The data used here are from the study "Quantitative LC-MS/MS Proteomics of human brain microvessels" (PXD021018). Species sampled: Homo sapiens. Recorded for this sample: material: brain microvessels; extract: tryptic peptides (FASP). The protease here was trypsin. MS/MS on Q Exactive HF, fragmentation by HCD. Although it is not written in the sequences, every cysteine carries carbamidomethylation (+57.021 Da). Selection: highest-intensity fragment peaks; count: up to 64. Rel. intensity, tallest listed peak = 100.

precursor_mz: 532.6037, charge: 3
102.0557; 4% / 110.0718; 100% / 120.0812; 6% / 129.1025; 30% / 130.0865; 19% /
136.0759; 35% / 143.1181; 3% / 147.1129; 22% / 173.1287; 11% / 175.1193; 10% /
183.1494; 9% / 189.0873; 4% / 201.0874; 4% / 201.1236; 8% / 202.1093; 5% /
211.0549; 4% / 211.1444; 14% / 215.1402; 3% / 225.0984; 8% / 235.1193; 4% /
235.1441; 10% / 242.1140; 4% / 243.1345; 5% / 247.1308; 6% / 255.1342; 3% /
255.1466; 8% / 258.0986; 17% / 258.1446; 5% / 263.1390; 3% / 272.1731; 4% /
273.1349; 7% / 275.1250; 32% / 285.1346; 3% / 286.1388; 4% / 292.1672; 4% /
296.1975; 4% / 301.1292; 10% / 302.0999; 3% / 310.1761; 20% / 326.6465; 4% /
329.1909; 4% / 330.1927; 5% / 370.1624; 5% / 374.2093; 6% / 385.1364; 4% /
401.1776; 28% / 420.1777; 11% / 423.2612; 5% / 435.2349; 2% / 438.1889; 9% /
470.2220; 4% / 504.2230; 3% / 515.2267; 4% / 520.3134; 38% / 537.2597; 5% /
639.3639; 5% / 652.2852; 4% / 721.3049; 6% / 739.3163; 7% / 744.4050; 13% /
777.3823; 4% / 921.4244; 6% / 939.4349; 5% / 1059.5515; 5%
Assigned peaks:
  147.11 y1
  310.18 y2
  423.26 y3
  520.31 y4
  329.19 y5^2+
  744.41 y6
  1059.55 y9
  275.13 b2
  438.19 b3
  537.26 b4
  652.29 b5
  326.65 b5^2+
  739.32 b6
  370.16 b6^2+
  939.43 b8
  470.22 b8^2+
  129.10 y1-H2O
  130.09 y1-NH3
  292.17 y2-H2O
  420.18 b3-H2O
  721.30 b6-H2O
  921.42 b8-H2O
  247.13 a2
  173.13 int SI-CO
  183.15 int PL-CO
  201.12 int SI
  211.14 int PL
  225.10 int SH
  235.12 int HP
  235.14 int YV-CO
  263.14 int YV
  273.13 int HY-CO
  301.13 int HY
  374.21 int PLY
  435.23 int ISHP
  515.23 int HYVD
  110.07 imm. H
  136.08 imm. Y
Putative peptide: HHYVDSISHPLYK (prob. 99%)
Mods: none; Formula: C74H106N20O20; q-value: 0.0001; Protein's organism: Homo sapiens; Measured neutral mass: 1594.789 Da